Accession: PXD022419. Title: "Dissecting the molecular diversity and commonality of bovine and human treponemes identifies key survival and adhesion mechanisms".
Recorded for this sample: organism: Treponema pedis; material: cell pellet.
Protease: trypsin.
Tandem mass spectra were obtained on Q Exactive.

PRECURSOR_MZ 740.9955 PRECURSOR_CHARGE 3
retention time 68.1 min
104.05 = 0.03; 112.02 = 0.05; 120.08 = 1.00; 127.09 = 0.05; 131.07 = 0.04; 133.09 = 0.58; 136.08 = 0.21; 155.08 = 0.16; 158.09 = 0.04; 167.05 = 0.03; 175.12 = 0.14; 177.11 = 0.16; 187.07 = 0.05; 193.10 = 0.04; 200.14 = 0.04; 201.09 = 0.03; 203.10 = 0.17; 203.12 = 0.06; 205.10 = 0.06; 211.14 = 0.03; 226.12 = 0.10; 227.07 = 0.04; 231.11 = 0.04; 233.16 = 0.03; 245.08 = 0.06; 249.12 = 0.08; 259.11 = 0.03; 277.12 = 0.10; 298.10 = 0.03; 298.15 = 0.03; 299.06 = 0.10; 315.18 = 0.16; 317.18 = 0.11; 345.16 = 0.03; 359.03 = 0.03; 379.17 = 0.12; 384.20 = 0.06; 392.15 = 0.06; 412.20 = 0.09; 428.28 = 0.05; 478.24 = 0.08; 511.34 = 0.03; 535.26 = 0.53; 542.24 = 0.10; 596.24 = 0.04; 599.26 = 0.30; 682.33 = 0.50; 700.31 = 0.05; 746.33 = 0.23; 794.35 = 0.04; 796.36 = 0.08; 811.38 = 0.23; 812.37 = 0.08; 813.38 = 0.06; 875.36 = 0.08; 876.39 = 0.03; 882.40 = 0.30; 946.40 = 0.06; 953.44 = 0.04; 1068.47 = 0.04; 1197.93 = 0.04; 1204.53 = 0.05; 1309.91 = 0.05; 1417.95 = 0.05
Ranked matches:
1. GPAWSNSLFEDAAEFGYGM(+15.99)R (almost certain)
Modified residues: oxidation on M19
Explained intensity: 68%
Cleavages seen: 13 of 19
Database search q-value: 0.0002
Order not fixed by the main ion series: G1-P2, S5-S7, F9-D11, G18-M19
Explained peaks: [(104.05, "immonium M"), (120.08, "immonium F"), (127.09, "a2"), (136.08, "immonium Y"), (155.08, "b2"), (158.09, "y1-NH3"), (175.12, "y1"), (187.07, "DA internal"), (201.09, "AE internal"), (226.12, "b3"), (227.07, "ED-H2O internal"), (245.08, "ED internal"), (249.12, "FE-CO internal"), (259.11, "FE-H2O internal"), (277.12, "FE internal"), (315.18, "y3-CH4SO"), (379.17, "y3"), (392.15, "FED internal"), (412.20, "b4"), (478.24, "y4-CH4SO"), (535.26, "y5-CH4SO"), (542.24, "y4"), (596.24, "b6-NH3"), (599.26, "y5"), (682.33, "y6-CH4SO"), (700.31, "b7"), (746.33, "y6"), (796.36, "b8-NH3"), (811.38, "y7-CH4SO"), (813.38, "b8"), (875.36, "y7"), (946.40, "y8"), (953.44, "y9-CH4SO"), (1068.47, "y10-CH4SO"), (1204.53, "b11")]